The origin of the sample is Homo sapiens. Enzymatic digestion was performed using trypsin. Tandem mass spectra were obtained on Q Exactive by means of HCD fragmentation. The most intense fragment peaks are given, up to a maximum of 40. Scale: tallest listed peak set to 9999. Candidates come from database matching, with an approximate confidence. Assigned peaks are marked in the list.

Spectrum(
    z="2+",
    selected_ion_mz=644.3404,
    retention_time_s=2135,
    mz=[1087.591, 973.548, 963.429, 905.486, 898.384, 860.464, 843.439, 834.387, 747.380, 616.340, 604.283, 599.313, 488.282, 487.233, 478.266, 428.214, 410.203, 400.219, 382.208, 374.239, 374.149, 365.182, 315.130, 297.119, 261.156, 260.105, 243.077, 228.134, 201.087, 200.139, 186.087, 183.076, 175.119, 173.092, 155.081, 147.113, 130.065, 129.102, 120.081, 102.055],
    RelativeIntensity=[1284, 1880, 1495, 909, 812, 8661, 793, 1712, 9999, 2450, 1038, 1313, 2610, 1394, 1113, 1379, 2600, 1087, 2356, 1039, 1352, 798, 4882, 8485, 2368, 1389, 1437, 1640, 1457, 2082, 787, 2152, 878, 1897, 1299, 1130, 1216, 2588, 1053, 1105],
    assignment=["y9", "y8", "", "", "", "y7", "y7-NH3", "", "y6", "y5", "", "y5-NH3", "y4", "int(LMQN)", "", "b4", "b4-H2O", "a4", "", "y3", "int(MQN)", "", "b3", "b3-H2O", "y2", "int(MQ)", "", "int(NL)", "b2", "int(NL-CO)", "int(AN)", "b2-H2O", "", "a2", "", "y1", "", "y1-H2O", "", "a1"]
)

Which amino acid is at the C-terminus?
The residue is lysine (K).

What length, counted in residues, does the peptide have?
11 residues long.

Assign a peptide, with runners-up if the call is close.
  EANLLMQNLNK: 99%

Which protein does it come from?
Beta-taxilin (TXLNB, Q8N3L3), residues 144 to 154.